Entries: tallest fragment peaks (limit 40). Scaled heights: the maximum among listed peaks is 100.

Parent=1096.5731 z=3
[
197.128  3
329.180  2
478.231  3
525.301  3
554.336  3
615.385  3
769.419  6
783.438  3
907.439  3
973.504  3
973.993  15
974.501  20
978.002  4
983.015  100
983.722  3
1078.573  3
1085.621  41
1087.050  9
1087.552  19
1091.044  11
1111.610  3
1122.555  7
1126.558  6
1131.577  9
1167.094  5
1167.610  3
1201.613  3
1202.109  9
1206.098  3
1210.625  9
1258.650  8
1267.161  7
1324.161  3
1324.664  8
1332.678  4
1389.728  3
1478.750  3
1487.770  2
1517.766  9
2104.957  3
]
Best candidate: [Carbamyl]-ALSPVLMLSAAPEPPPRPPPALSPPGSGPGSGSR (0.60)
Interpreted peaks:
mz,ion
478.231,y_11++
1517.766,y_17
983.015,y_21++
1131.577,y_24++ +APE
1167.094,y_25++ +A
1210.625,y_26++ +S
1267.161,y_27++ +L
1332.678,y_28++ +M
974.501,y_21-NH3++
1087.050,y_23-H2O++
1087.552,y_23-NH3++
1201.613,y_26-H2O++
1202.109,y_26-NH3++
1258.650,y_27-NH3++
1324.161,y_28-NH3++
1478.750,y_31-NH3++
197.128,internal-PV
554.336,internal-PVLML
1324.664,y_28-NH3++ iso1

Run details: Sample origin: Homo sapiens. Precursors were fragmented using HCD.